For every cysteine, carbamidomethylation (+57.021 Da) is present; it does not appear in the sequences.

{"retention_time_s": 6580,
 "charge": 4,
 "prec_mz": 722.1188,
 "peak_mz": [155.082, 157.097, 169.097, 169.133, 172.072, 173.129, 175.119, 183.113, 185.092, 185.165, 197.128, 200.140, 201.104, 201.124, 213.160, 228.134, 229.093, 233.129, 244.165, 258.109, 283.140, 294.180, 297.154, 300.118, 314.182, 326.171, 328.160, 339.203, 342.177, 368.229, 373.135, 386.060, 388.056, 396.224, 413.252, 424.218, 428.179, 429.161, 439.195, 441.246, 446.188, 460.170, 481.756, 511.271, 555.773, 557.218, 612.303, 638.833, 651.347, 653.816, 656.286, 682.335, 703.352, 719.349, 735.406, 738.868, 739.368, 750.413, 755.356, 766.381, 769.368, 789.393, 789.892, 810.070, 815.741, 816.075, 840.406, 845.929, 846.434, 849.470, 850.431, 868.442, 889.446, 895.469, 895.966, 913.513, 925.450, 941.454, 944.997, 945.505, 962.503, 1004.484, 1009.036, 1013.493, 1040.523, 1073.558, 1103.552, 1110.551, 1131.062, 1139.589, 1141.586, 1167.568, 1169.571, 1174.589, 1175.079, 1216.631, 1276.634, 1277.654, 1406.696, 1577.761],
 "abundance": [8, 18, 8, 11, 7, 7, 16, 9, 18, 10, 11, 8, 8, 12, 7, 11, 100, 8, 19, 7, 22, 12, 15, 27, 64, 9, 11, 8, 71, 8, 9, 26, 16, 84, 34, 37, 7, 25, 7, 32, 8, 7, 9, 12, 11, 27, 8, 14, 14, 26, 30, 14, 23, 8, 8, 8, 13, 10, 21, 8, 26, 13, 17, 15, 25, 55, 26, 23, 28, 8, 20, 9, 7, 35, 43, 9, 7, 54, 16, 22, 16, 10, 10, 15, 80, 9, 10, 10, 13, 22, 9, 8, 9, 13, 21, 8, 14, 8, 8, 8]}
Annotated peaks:
y1 +R 175.12
y4 +HAQ 511.27
y6 +GN 682.34
y7 +S 769.37
y8 +A 840.41
y9 +T 941.45
y10 +V 1040.52
y11 +V 1139.59
y12^2 +H 638.83
y13^2 +E 703.35
y14^2 +A 738.87
y15 +T 1577.76
y15^2 789.39
y16^2 +I 845.93
y17^2 +V 895.47
y18^2 +V 945.00
y19^2 +Q 1009.04
y20^2 +E 1073.56
y22^2 +SD 1174.59
y23^3 +P 815.74
b3 +GGN 229.09
b4 +L 342.18
b5 +V 441.25
b23^2 1131.06
b5-NH3 424.22
a4 314.18
a5 413.25
PSD internal 300.12
DEQ internal 373.14
PSDE internal 429.16
TAEH internal 439.20
SDEQ internal 460.17
PSDEQ internal 557.22
PSDEQV internal 656.29
y14^2 iso1 739.37
y15^2 iso1 789.89
y23^3 iso1 816.08
y16^2 iso1 846.43
y17^2 iso1 895.97
y18^2 iso1 945.51
Plausible peptides:
#1 GGNLVPSDEQVVITAEHVVTASGNHAQR, probability 99%
Explained intensity: 59%; Cleavages seen: 22 of 27; Neutral mass: 2884.446 Da; Order not shown by the fragments: G1-N3, S7-D8, H25-Q27

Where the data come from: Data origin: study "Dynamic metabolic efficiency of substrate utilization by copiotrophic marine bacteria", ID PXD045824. Species listed for the study: Alteromonas macleodii and Ruegeria pomeroyi DSS-3. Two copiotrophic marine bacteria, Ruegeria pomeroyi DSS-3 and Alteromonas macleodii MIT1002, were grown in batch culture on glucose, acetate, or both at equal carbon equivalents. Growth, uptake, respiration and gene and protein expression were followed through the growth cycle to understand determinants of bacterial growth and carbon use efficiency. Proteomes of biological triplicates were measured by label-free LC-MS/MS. Experimental condition: strain: DSS-3; material: cells; medium: acetate. Proteins were subjected to digestion with trypsin. Instrument: Orbitrap Fusion.